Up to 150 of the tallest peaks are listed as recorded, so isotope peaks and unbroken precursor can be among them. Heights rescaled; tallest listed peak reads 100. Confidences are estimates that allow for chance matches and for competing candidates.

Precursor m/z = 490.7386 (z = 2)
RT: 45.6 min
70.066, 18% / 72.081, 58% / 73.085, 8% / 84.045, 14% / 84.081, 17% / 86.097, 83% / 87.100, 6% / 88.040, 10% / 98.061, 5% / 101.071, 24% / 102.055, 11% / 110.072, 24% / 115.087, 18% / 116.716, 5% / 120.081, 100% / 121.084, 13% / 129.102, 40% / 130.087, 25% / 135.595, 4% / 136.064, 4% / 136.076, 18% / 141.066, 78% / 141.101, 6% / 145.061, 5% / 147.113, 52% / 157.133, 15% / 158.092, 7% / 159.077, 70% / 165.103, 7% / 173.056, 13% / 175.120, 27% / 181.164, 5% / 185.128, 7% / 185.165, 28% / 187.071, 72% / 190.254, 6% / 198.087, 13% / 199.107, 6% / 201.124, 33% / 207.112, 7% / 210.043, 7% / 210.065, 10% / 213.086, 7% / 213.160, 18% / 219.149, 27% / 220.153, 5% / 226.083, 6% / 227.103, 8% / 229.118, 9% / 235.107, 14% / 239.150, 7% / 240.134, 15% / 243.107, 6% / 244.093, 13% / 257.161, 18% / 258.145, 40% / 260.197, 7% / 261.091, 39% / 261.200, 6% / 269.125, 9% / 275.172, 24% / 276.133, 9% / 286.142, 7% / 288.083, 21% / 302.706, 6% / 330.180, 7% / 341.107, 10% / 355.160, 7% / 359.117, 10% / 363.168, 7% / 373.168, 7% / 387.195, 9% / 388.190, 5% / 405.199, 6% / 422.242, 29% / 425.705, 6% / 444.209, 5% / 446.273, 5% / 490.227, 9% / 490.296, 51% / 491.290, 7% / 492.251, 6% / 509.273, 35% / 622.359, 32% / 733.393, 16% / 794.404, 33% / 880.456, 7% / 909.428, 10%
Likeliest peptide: ADGDLSFQK (0.99)
Chemical formula: C42H65N11O16 | Theoretical neutral mass: 979.4611 Da | Error: +1.6 ppm | Organism: Caenorhabditis elegans
Fragment annotation: y1 = 147.113, y2 = 275.172, y3 = 422.242, y4 = 509.273, y5 = 622.359, y7 = 794.404, y8 = 909.428, b2 = 187.071, b3 = 244.093, b4 = 359.117, y1-H2O = 129.102, y1-NH3 = 130.087, y2-H2O = 257.161, y2-NH3 = 258.145, b3-H2O = 226.083, b4-H2O = 341.107, a2 = 159.077, int. DG-CO = 145.061, int. DG = 173.056, int. LS = 201.124, int. SF-CO = 207.112, int. DL = 229.118, int. SF = 235.107, int. FQ = 276.133, int. GDL = 286.142, int. DGD = 288.083, int. SFQ = 363.168, imm. Q-NH3 = 84.045, imm. K-NH3 = 84.081, imm. L/I = 86.097, imm. D = 88.040, imm. Q = 101.071, imm. F = 120.081, imm. L/I iso1 = 87.100, imm. F iso1 = 121.084

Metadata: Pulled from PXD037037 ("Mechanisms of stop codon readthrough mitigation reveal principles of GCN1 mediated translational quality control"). Species listed for the study: Caenorhabditis elegans and Homo sapiens. Peptides were produced with trypsin as the protease. Instrument used: Q Exactive HF. Fragmentation used: HCD.